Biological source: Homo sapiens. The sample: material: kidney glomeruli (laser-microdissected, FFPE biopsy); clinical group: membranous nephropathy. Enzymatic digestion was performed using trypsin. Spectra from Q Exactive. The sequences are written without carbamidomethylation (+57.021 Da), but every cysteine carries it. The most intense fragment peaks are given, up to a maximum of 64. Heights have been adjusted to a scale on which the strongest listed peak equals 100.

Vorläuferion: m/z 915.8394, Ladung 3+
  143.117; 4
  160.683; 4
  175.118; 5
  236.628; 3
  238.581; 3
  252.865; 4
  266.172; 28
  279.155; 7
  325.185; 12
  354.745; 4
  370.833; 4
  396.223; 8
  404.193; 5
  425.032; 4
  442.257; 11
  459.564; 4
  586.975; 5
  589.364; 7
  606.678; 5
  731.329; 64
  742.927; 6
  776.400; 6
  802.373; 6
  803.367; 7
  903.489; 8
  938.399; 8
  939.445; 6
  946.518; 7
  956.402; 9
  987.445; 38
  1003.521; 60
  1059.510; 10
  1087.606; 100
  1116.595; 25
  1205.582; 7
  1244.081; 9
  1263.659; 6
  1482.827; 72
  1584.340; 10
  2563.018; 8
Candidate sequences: {"K[Methyl]LAYVAAGDLAPINAFIGGLAAQEVMK": 0.40}
Measured neutral mass: 2744.496 Da
Assigned peaks:
  325.185 int PIN
  396.223 int APIN
  589.364 b5
  776.400 y7
  903.489 b9
  946.518 y9
  1003.521 y10
  1087.606 b11
  1116.595 y11
  1263.659 y12
  1482.827 b15